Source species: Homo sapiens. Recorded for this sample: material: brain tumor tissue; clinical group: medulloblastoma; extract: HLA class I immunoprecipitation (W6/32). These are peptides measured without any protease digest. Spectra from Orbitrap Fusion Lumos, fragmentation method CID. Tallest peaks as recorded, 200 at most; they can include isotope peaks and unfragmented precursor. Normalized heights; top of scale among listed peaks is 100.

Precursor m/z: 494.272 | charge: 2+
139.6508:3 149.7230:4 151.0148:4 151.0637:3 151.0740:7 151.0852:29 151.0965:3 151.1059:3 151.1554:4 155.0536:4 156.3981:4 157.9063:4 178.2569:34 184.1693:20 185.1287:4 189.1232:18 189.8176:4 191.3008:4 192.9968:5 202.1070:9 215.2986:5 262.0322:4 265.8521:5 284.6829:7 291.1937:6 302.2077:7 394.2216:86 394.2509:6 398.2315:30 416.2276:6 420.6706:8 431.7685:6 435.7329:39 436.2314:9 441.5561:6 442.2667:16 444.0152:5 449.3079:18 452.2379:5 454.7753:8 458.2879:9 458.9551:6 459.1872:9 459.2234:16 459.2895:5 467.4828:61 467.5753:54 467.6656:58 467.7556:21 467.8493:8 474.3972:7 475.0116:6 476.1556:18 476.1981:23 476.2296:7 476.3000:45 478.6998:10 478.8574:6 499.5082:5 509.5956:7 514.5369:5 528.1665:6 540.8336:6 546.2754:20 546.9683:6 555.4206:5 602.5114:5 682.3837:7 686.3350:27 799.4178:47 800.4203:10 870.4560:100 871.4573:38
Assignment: SLIQDEIAV
Confidence in the match: 0.95
Chemical formula: C43H74N10O16 | Monoisotopic mass: 986.5284 Da | Cleavages seen: 4 of 8 | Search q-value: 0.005 | Protein match: Microtubule-associated protein 2 (MAP2, P11137) | Protein positions: 1159-1167 | Species: Homo sapiens | Residues whose order the peaks leave open: S1-Q4, D5-E6
Assignments: 189.1232: y2, 302.2077: y3, 442.2667: b4, 546.2754: y5, 686.3350: b6, 799.4178: b7, 800.4203: b7 isotope, 870.4560: b8, 871.4573: b8 isotope